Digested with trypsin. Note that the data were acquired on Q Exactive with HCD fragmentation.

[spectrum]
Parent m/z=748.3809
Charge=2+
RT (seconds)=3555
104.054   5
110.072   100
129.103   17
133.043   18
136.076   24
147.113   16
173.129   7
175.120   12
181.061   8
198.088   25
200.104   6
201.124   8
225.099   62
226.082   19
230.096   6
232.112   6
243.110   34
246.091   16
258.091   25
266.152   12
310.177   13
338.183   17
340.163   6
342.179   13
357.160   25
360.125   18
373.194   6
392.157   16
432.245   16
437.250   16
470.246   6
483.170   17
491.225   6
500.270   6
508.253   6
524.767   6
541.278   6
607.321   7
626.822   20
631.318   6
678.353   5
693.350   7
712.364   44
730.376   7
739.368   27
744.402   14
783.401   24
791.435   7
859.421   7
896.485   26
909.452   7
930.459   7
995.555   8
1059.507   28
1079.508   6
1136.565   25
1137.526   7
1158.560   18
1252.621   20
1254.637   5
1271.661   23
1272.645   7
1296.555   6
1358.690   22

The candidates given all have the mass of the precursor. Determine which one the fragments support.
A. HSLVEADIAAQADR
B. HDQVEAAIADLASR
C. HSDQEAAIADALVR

A

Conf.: confident
Annotated peaks: [(175.120, "y1"), (631.318, "y6"), (744.402, "y7"), (859.421, "y8"), (930.459, "y9"), (1059.507, "y10"), (1158.560, "y11"), (1271.661, "y12"), (1358.690, "y13"), (225.099, "b2"), (338.183, "b3"), (437.250, "b4"), (1254.637, "y12-NH3"), (739.368, "precursor-H2O^2+"), (342.179, "internal-AAQA"), (110.072, "imm H")]